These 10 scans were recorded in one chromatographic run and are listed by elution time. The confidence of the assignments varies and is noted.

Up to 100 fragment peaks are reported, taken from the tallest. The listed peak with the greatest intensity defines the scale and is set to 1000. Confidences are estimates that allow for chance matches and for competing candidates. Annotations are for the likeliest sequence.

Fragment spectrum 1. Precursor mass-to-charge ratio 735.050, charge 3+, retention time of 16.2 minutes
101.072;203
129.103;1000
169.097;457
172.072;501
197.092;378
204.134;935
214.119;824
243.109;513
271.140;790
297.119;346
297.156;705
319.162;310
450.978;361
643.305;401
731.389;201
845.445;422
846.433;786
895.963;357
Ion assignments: y2+ +GK 204.134 | y3+ +N(+0.98) 319.162 | y8+ 846.433 | y16++ 845.445 | y17++ +T 895.963 | b2+ +VN 214.119 | b3+ +G 271.140 | y1-H2O+ 129.103 | b2-NH3+ 197.092 | NG internal 172.072 | NGA internal 243.109 | PSKQSN(+0.98) internal 643.305 | imm. Q 101.072
First choice: VNGAATTQGVQTTKPSKQSN(+0.98)GK
Estimated confidence: 90%
Monoisotopic mass: 2202.1240 Da; Bonds covered: 7 of 21

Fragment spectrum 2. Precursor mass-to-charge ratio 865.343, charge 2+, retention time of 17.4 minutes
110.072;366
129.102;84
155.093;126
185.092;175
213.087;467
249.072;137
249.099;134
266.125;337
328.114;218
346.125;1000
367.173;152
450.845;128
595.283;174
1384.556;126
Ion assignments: y2+ +DD 249.072 | y3+ +P 346.125 | b2+ +HQ 266.125 | b3+ +T 367.173 | b5+ +VE 595.283 | b12+ 1384.556 | y3-H2O+ 328.114 | b2-NH3+ 249.099 | PD-CO internal 185.092 | PD internal 213.087 | imm. H 110.072
First choice: HQTVEQNTDGC(+57.02)NPDD
Estimated confidence: 90%
Monoisotopic mass: 1728.6646 Da; Bonds covered: 5 of 14

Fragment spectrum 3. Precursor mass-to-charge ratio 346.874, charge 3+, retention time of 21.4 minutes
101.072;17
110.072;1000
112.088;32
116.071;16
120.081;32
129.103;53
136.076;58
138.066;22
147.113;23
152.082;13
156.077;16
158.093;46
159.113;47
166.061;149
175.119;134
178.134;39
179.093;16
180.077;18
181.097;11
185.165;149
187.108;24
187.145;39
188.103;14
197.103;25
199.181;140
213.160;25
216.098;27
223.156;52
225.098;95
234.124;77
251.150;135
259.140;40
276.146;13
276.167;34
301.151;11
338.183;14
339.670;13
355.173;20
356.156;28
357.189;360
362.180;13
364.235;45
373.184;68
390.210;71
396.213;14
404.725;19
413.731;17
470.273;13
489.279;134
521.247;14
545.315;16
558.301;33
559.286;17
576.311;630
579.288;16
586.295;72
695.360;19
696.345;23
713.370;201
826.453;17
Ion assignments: y1+ +R 175.119 | y2+ +T 276.167 | y3+ +N 390.210 | y4+ +V 489.279 | y5+ +S 576.311 | y6+ +H 713.370 | y6++ 357.189 | y7+ +I 826.453 | y7++ 413.731 | y8++ +L 470.273 | b2+ +VL 213.160 | y1-NH3+ 158.093 | y2-NH3+ 259.140 | y3-NH3+ 373.184 | y5-H2O+ 558.301 | y5-NH3+ 559.286 | y6-H2O+ 695.360 | y6-NH3+ 696.345 | y7-H2O++ 404.725 | a2+ 185.165 | SV-CO internal 159.113 | SV internal 187.108 | NT-CO internal 188.103 | HS-CO internal 197.103 | NT internal 216.098 | IH-CO internal 223.156 | HS internal 225.098 | IH internal 251.150 | SVN internal 301.151 | IHS internal 338.183 | LIH internal 364.235 | imm. H 110.072 | imm. R-NH3 112.088
First choice: VLIHSVNTR
Estimated confidence: 75%
Other candidates: anything else (prob. 25%)

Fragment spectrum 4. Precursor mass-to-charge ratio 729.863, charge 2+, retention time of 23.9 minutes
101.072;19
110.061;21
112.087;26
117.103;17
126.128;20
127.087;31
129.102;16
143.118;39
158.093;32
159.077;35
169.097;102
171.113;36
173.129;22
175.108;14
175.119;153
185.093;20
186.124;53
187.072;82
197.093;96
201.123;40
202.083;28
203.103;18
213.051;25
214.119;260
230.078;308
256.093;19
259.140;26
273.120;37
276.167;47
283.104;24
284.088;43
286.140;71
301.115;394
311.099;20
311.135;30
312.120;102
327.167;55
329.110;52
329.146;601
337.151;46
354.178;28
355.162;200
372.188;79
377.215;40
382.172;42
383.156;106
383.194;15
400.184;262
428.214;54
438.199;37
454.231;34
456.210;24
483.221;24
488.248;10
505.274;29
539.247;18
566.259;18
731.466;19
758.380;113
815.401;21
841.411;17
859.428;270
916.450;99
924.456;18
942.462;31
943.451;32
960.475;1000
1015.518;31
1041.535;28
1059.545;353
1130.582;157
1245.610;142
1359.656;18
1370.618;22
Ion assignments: y1+ +R 175.119 | y2+ +T 276.167 | y3+ +T 377.215 | y4+ +Q 505.274 | y7+ +D(-18.01)GV 758.380 | y8+ +T 859.428 | y9+ +T 960.475 | y10+ +V 1059.545 | y11+ +A 1130.582 | y12+ +D 1245.610 | y13+ +N 1359.656 | b2+ +VN 214.119 | b3+ +D 329.146 | b4+ +A 400.184 | y1-NH3+ 158.093 | y2-NH3+ 259.140 | y4-NH3+ 488.248 | y8-H2O+ 841.411 | y9-H2O+ 942.462 | y9-NH3+ 943.451 | y10-H2O+ 1041.535 | b2-NH3+ 197.093 | b3-H2O+ 311.135 | b3-NH3+ 312.120 | b4-H2O+ 382.172 | b4-NH3+ 383.156 | a2+ 186.124 | a4+ 372.188 | AV-CO internal 143.118 | DA-CO internal 159.077 | AV internal 171.113 | VT-CO internal 173.129 | TT-CO internal 175.108 | TT-H2O internal 185.093 | DA internal 187.072 | VT internal 201.123 | ND-CO internal 202.083 | TT internal 203.103 | ND internal 230.078 | TD(-18.01)G internal 256.093 | DAV internal 286.140 | NDA internal 301.115 | TD(-18.01)GV internal 355.162 | imm. Q 101.072 | imm. R-NH3 112.087
First choice: VNDAVTTD(-18.01)GVQTTR
Estimated confidence: 85%
Other candidates: anything else (prob. 15%)
Monoisotopic mass: 1457.7110 Da; Bonds covered: 11 of 13

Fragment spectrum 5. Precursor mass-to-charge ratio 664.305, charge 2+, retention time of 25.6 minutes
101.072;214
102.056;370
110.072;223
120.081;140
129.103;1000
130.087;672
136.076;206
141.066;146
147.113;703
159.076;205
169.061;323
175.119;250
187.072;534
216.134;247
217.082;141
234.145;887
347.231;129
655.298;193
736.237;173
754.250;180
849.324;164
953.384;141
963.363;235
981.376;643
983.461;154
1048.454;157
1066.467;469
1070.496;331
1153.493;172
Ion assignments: y1+ +K 147.113 | y2+ +S 234.145 | y3+ +L 347.231 | y8+ 983.461 | y9+ +S 1070.496 | b2+ +EG 187.072 | b7+ 754.250 | b9+ +IN 981.376 | y1-H2O+ 129.103 | y1-NH3+ 130.087 | y2-H2O+ 216.134 | b2-H2O+ 169.061 | b7-H2O+ 736.237 | b8-H2O+ 849.324 | b9-H2O+ 963.363 | a1+ 102.056 | a2+ 159.076 | a9+ 953.384 | p-H2O++ 655.298
First choice: EGASEEEINLSK with a sodium ion in place of a proton (+21.982 Da) (unlocalised)
Estimated confidence: 90%

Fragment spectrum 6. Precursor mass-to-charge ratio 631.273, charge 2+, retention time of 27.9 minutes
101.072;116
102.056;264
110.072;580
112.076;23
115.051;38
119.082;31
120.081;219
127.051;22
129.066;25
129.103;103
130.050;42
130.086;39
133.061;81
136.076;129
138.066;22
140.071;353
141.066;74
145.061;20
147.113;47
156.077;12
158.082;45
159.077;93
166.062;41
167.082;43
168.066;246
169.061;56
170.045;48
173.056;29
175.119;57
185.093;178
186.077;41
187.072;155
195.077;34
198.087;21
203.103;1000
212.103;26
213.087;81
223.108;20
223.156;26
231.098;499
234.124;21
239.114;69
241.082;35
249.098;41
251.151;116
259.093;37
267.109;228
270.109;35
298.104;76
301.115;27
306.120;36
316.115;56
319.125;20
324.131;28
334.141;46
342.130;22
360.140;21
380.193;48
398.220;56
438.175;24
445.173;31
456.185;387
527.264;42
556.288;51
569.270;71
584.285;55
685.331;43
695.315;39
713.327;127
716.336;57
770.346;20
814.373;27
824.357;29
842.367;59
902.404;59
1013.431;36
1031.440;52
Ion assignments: y2+ +GG 133.061 | y4+ +EG 319.125 | y5+ +H 456.185 | y6+ +L 569.270 | y7+ +F 716.336 | y9+ +GE 902.404 | y10+ +E 1031.440 | b2+ +TE 231.098 | b3+ +E 360.140 | y2-H2O+ 115.051 | y4-H2O+ 301.115 | y5-H2O+ 438.175 | y10-H2O+ 1013.431 | b2-H2O+ 213.087 | b3-H2O+ 342.130 | a2+ 203.103 | EG-CO internal 159.077 | EG-H2O internal 169.061 | EG internal 187.072 | LH-CO internal 223.156 | HE-CO internal 239.114 | EE-H2O internal 241.082 | HE-H2O internal 249.098 | LH internal 251.151 | EE internal 259.093 | HE internal 267.109 | EEG-H2O internal 298.104 | HEG-H2O internal 306.120 | EEG internal 316.115 | HEG internal 324.131 | GEF internal 334.141 | LHE internal 380.193 | FLH internal 398.220 | EFLH internal 527.264 | imm. E 102.056 | imm. H 110.072 | imm. F 120.081
First choice: TEEGEFLHEGGG
Estimated confidence: 99%
Monoisotopic mass: 1260.5259 Da; Bonds covered: 7 of 11

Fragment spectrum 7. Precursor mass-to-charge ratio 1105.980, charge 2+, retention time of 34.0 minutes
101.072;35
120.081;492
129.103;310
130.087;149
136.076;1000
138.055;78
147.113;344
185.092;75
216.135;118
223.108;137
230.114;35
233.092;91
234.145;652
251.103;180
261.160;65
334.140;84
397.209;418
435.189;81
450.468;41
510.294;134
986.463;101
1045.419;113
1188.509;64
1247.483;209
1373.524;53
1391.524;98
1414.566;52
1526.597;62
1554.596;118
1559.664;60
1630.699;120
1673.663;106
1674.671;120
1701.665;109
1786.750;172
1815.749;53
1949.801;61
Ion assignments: y1+ +K 147.113 | y2+ +S 234.145 | y3+ +Y 397.209 | y4+ +L 510.294 | y10+ 1188.509 | y13+ +QQD 1559.664 | y14+ +A 1630.699 | b2+ +YS 251.103 | b11+ 1247.483 | b13+ +GS 1391.524 | b14+ +Y 1554.596 | b15+ +F 1701.665 | y1-H2O+ 129.103 | y1-NH3+ 130.087 | y2-H2O+ 216.135 | b2-H2O+ 233.092 | b3-H2O+ 334.140 | b4-H2O+ 435.189 | b13-H2O+ 1373.524 | a2+ 223.108 | a14+ 1526.597 | a15+ 1673.663 | TQ internal 230.114 | FL internal 261.160 | imm. Q 101.072 | imm. F 120.081 | imm. Y 136.076 | a15+ iso1 1674.671
First choice: YSTTQAQQDSDGSYFLYSK plus a sodium ion in place of a proton (+21.982 Da), site not determined
Estimated confidence: 90%

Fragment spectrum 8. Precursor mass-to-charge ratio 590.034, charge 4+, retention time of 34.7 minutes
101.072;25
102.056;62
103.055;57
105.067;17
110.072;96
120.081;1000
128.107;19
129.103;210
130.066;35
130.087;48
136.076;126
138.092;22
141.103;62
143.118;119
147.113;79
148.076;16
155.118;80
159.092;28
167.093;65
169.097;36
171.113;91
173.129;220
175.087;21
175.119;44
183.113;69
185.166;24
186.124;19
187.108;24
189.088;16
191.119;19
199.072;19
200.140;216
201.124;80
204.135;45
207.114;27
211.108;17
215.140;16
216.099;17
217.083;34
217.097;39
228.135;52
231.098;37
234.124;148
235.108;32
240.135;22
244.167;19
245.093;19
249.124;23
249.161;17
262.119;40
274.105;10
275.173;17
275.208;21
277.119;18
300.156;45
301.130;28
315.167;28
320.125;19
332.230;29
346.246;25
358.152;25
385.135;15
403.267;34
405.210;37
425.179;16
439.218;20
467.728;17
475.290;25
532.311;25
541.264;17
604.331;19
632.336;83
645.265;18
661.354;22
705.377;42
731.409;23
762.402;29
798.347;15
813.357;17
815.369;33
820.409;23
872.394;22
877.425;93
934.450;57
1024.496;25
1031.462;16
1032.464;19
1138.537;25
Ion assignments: y1+ +K 147.113 | y2+ +K(+57.02) 332.230 | y3+ +A 403.267 | y4+ +E 532.311 | y5+ +E 661.354 | y6+ +T 762.402 | y7+ +D 877.425 | y7++ 439.218 | y8+ +G 934.450 | y8++ 467.728 | y9++ +F 541.264 | b2+ +NL 228.135 | b7+ 815.369 | y1-H2O+ 129.103 | y1-NH3+ 130.087 | b2-NH3+ 211.108 | b9-H2O+ 1031.462 | a2+ 200.140 | SI-CO internal 173.129 | SI-H2O internal 183.113 | SE-CO internal 189.088 | SE-H2O internal 199.072 | SI internal 201.124 | FS-CO internal 207.114 | SE internal 217.083 | FS-H2O internal 217.097 | TE internal 231.098 | NF-CO internal 234.124 | FS internal 235.108 | NF internal 262.119 | GDT internal 274.105 | YH internal 301.130 | SIN internal 315.167 | FGD internal 320.125 | HSEA internal 425.179 | imm. E 102.056 | imm. H 110.072 | imm. F 120.081 | imm. Y 136.076 | b9-H2O+ iso1 1032.464
First choice: NLYHSEAFSINFGDTEEAK(+57.02)K
Estimated confidence: 25%
Other candidates: NLYHSEAFSINFGDTEE(+57.02)AKK (prob. 15%); NLYHSEAFSINFGDTE(+57.02)EAKK (prob. 15%); NLYHSEAFSINFGD(+57.02)TEEAKK (prob. 15%); anything else (prob. 30%)
Positional isomers that this scan does not fully resolve.

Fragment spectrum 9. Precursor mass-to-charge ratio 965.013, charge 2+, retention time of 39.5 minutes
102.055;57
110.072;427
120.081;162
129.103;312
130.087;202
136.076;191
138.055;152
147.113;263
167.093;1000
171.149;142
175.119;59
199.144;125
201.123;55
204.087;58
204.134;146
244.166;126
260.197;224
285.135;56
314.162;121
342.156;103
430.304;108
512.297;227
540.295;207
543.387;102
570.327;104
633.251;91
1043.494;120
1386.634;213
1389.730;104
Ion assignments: y1+ +K 147.113 | y2+ +I 260.197 | y4+ +GL 430.304 | y5+ +I 543.387 | y12+ 1389.730 | b2+ +VV 199.144 | b4+ +FH(+57.02) 540.295 | b8+ 1043.494 | b11+ +EVD 1386.634 | y1-H2O+ 129.103 | y1-NH3+ 130.087 | a2+ 171.149 | a4+ 512.297 | FH(+57.02)-CO internal 314.162 | FH(+57.02) internal 342.156 | PDYQE internal 633.251 | imm. E 102.055 | imm. H 110.072 | imm. F 120.081 | imm. Y 136.076
First choice: VVFH(+57.02)PDYQEVDIGLIK
Estimated confidence: 35%
Other candidates: anything else (prob. 65%)

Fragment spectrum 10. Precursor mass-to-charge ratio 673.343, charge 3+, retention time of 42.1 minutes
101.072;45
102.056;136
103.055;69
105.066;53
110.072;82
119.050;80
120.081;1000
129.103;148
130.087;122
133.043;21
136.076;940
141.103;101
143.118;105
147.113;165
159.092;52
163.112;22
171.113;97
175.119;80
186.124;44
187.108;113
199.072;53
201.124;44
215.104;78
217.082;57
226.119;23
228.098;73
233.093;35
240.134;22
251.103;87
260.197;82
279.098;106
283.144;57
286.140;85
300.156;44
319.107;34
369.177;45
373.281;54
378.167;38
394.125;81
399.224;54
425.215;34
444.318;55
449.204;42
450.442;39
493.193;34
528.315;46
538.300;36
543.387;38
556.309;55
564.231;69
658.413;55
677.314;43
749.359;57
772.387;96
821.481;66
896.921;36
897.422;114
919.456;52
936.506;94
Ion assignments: y1+ +K 147.113 | y2+ +I 260.197 | y3+ +L 373.281 | y4+ +A 444.318 | y5+ +V 543.387 | y6+ +D 658.413 | y7+ +Y 821.481 | y8+ +D 936.506 | b1+ +(+57.02)-K 186.124 | b5+ 556.309 | b7+ +SE 772.387 | b8+ +F 919.456 | y1-H2O+ 129.103 | y1-NH3+ 130.087 | b2-NH3+ 240.134 | b3-NH3+ 369.177 | b4-H2O+ 425.215 | b5-H2O+ 538.300 | a5+ 528.315 | GI-CO internal 143.118 | GI internal 171.113 | DV-CO internal 187.108 | SE-H2O internal 199.072 | IS internal 201.124 | DV internal 215.104 | SE internal 217.082 | YD-CO internal 251.103 | YD internal 279.098 | DVA internal 286.140 | EGI internal 300.156 | YDV internal 378.167 | DYD internal 394.125 | DVAL internal 399.224 | YDVA internal 449.204 | DYDV internal 493.193 | imm. E 102.056 | imm. F 120.081 | imm. Y 136.076
First choice: (+57.02)-KAEGISEFYDYDVALIK
Estimated confidence: 70%
Other candidates: K(+57.02)AEGISEFYDYDVALIK (prob. 5%); anything else (prob. 25%)
Positional isomers that this scan does not fully resolve.

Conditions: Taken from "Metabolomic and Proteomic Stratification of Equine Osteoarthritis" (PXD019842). Sample species: Equus caballus. Synovial fluid treated with hyaluronidase and filtered; native or ProteoMiner-depleted; trypsin (plus Lys-C for depleted) digestion; nanoLC Q Exactive, 60, 90 or 120 min gradients. Sample details: material: synovial fluid; extract: native (no depletion). Digestion was done with trypsin. What were the spectra measured on? Q Exactive.